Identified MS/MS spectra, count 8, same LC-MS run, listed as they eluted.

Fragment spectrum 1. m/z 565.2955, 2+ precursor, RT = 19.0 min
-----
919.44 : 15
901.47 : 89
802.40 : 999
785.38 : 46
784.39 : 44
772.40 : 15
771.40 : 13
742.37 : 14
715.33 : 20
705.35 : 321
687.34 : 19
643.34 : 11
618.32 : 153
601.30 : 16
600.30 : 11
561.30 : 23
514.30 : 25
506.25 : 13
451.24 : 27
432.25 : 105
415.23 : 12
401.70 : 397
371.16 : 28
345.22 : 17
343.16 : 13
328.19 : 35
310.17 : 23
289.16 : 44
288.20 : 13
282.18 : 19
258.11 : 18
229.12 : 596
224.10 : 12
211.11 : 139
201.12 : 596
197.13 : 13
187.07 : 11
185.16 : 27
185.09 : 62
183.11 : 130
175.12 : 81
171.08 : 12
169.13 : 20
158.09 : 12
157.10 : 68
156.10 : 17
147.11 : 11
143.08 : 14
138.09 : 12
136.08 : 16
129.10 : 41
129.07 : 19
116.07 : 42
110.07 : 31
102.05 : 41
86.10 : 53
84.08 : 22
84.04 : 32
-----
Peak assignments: 175.12: y1, 288.20: y2, 345.22: y3, 432.25: y4, 561.30: y5, 618.32: y6, 705.35: y7, 802.40: y8, 401.70: y8^2, 901.47: y9, 451.24: y9^2, 229.12: b2, 328.19: b3, 158.09: y1-17, 415.23: y4-17, 601.30: y6-17, 687.34: y7-18, 784.39: y8-18, 211.11: b2-18, 310.17: b3-18, 102.05: a1, 201.12: a2, 157.10: int(PS-28), 169.13: int(VP-28), 185.09: int(PS), 187.07: int(GE), 197.13: int(VP), 371.16: int(PSGE), 84.04: immonium E-18, 86.10: immonium L/I
Candidate sequences:
1. EVVPSGESGLR (prob. 99%)

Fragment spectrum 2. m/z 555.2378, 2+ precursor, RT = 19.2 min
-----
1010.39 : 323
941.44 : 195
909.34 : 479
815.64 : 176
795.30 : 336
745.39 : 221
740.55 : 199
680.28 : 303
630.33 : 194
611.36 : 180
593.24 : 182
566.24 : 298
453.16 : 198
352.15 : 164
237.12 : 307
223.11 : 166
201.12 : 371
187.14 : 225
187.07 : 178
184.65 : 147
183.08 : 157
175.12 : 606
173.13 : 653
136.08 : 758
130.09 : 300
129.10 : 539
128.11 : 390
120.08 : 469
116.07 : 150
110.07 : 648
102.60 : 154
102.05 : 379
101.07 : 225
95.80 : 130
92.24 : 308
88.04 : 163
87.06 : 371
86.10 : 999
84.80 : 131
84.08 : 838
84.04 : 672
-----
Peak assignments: 175.12: y1, 453.16: y3, 566.24: y4, 680.28: y5, 795.30: y6, 909.34: y7, 1010.39: y8, 201.12: b2, 173.13: a2, 84.04: immonium E-18, 86.10: immonium L/I, 87.06: immonium N, 88.04: immonium D, 102.05: immonium E
Candidate sequences:
1. VTNDNLEC[+45.9877]R (prob. 90%)

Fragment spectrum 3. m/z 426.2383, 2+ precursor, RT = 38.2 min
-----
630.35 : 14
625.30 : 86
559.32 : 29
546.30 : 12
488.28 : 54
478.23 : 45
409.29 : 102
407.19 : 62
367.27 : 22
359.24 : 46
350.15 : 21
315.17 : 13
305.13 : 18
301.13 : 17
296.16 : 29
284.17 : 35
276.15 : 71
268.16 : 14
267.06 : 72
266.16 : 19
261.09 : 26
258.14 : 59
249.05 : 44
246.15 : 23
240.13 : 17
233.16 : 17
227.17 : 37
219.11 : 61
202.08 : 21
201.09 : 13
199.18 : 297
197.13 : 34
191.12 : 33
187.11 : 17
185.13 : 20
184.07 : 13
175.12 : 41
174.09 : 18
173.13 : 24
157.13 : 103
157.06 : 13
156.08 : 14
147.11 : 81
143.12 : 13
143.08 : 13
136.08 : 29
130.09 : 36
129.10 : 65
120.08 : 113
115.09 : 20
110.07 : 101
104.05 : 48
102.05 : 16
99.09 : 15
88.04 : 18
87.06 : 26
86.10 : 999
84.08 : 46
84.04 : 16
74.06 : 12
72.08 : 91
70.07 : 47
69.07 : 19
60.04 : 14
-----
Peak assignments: 147.11: y1, 276.15: y2, 407.19: y3, 478.23: y4, 625.30: y5, 227.17: b2, 129.10: y1-18, 130.09: y1-17, 258.14: y2-18, 199.18: a2, 191.12: int(FA-28), 219.11: int(FA), 261.09: int(ME), 350.15: int(FAM), 84.04: immonium E-18, 84.08: immonium K-17, 86.10: immonium L/I, 102.05: immonium E, 104.05: immonium M, 120.08: immonium F
Candidate sequences:
1. LIFAMEK (prob. 98%)

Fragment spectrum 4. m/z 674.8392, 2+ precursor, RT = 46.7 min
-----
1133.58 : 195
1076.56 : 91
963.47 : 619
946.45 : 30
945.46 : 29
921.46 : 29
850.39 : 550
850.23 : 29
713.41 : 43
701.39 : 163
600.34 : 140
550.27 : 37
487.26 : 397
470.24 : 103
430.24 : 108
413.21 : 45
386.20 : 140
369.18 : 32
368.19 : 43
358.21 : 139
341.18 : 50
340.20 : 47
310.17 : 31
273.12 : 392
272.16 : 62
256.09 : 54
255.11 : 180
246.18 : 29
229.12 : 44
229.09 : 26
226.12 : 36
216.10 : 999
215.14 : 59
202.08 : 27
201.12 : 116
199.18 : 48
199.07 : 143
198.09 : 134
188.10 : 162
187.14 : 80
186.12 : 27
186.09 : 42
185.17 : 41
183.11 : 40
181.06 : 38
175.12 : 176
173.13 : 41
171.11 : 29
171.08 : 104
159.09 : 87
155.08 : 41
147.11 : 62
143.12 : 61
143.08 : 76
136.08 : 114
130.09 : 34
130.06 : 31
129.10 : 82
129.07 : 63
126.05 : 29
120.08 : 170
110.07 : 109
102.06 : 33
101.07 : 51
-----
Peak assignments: 175.12: y1, 430.24: y4, 487.26: y5, 600.34: y6, 701.39: y7, 850.39: y8, 963.47: y9, 1076.56: y10, 1133.58: y11, 216.10: b2, 273.12: b3, 386.20: b4, 413.21: y4-17, 470.24: y5-17, 945.46: y9-18, 946.45: y9-17, 198.09: b2-18, 199.07: b2-17, 255.11: b3-18, 256.09: b3-17, 368.19: b4-18, 369.18: b4-17, 188.10: a2, 358.21: a4, 143.12: int(GI-28), 155.08: int(GP), 171.11: int(GI), 187.14: int(TI-28), 215.14: int(TI), 226.12: int(GPA), 272.16: int(TGI)
Candidate sequences:
1. NTGIIC[+45.9877]TIGPASR (prob. 90%)

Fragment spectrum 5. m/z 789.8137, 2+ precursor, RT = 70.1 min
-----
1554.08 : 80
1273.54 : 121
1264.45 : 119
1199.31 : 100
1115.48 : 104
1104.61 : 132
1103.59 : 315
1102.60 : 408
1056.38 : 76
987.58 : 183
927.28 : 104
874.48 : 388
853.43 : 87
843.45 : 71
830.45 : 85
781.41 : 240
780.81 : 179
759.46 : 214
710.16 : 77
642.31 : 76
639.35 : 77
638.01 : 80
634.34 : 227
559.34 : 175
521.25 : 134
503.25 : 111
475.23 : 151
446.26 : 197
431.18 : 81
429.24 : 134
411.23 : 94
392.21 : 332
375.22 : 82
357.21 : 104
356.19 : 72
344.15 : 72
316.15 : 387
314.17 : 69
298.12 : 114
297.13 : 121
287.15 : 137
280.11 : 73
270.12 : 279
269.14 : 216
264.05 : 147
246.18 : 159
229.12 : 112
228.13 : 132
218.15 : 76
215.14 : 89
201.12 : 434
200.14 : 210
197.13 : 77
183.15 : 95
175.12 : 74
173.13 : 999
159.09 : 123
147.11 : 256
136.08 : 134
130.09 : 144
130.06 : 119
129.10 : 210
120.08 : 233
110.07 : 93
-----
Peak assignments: 147.11: y1, 218.15: y2, 392.21: y4, 521.25: y5, 634.34: y6, 781.41: y7, 1115.48: y10, 129.10: y1-18, 130.09: y1-17, 200.14: y2-18, 201.12: y2-17, 503.25: y5-18, 297.13: b2-18, 298.12: b2-17, 710.16: b5-17, 927.28: b7-18, 287.15: a2, 780.81: p-18^2, 120.08: immonium F, 159.09: immonium W
Candidate sequences:
1. QWC[+45.9877]NC[+45.9877]AFLESSAK (prob. 90%)

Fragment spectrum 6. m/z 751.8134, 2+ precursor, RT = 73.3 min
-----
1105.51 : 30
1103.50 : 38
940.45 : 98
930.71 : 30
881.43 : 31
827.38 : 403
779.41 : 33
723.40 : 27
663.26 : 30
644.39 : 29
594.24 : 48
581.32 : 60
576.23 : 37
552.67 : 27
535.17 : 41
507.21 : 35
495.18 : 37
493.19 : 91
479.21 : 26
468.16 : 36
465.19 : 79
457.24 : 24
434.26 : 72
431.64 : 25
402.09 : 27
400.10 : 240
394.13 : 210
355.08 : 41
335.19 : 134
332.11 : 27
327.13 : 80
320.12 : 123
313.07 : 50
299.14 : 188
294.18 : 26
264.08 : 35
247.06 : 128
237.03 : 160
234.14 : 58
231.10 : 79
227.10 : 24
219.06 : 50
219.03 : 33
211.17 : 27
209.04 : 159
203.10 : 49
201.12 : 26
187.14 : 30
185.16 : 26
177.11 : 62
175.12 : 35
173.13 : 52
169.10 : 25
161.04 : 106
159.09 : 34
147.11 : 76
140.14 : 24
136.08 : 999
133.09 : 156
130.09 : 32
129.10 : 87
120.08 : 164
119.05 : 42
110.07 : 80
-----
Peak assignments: 147.11: y1, 234.14: y2, 335.19: y3, 434.26: y4, 581.32: y5, 827.38: y7, 940.45: y8, 237.03: b2, 400.10: b3, 129.10: y1-18, 130.09: y1-17, 219.03: b2-18, 209.04: a2, 173.13: int(VT-28), 201.12: int(VT), 219.06: int(PC[+45.9877]-28), 247.06: int(PC[+45.9877]), 299.14: int(YY-28), 313.07: int(C[+45.9877]Y), 327.13: int(YY), 394.13: int(PC[+45.9877]F), 493.19: int(PC[+45.9877]FV), 507.21: int(LPC[+45.9877]F), 594.24: int(PC[+45.9877]FVT), 120.08: immonium F, 136.08: immonium Y
Candidate sequences:
1. SC[+45.9877]YYLPC[+45.9877]FVTSK (prob. 90%)

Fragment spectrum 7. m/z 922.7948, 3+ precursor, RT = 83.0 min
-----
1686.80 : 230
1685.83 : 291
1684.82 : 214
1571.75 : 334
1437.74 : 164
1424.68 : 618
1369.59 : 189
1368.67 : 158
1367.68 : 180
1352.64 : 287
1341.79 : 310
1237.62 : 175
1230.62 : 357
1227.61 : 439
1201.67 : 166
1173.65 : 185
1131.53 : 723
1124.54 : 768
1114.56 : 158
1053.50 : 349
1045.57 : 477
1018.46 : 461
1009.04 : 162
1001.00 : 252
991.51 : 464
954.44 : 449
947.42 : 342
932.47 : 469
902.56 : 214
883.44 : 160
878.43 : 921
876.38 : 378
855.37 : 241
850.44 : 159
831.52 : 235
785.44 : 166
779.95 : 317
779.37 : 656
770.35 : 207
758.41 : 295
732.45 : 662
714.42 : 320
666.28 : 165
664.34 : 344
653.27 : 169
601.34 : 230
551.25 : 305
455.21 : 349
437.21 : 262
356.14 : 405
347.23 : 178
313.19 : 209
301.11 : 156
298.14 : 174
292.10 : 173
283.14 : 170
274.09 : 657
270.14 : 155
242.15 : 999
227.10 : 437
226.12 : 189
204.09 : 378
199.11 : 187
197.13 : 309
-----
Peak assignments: 876.38: y8, 947.42: y9, 1018.46: y10, 1131.53: y11, 1230.62: y12, 1367.68: y13, 1424.68: y14, 1571.75: y15, 1684.82: y16, 1114.56: y21^2, 1227.61: y23^2, 242.15: b3, 313.19: b4, 991.51: y19-18^2, 298.14: int(APE), 356.14: int(PEE), 455.21: int(PEEV), 1685.83: y16 M+1
Candidate sequences:
1. AAVAPEEVSEVIFGHVLAAGC[+45.9877]GQNPVR (prob. 90%)

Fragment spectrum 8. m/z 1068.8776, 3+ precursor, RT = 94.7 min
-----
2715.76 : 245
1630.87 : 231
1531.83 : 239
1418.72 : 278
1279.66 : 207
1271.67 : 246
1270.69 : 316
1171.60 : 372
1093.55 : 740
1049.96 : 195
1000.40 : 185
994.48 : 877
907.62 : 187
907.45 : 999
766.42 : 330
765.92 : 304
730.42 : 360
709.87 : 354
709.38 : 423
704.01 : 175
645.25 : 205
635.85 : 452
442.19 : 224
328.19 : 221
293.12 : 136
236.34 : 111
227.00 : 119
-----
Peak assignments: 907.45: y8, 994.48: y9, 1093.55: y10, 1279.66: y12, 730.42: b6, 1171.60: b10, 1270.69: b11, 635.85: b11^2, 709.38: b12^2, 765.92: b13^2, 442.19: int(PQTD), 766.42: b13^2 M+1
Candidate sequences:
1. LRPLSYPQTDVFLVC[+45.9877]FSVVSPSSFENVK (prob. 90%)

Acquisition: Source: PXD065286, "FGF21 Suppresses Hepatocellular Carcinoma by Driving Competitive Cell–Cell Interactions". Source organism: Canis lupus familiaris. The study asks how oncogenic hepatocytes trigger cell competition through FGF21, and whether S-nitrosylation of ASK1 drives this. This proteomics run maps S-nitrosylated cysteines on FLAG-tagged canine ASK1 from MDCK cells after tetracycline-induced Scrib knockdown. The sample: strain: MDCK; material: cells; genotype: FLAG-tagged ASK1 stable expression with tetracycline-inducible Scrib shRNA; extract: biotin switch, anti-FLAG immunoprecipitation of ASK1, trypsin digest. Enzyme: trypsin. For these measurements the instrument was Q Exactive.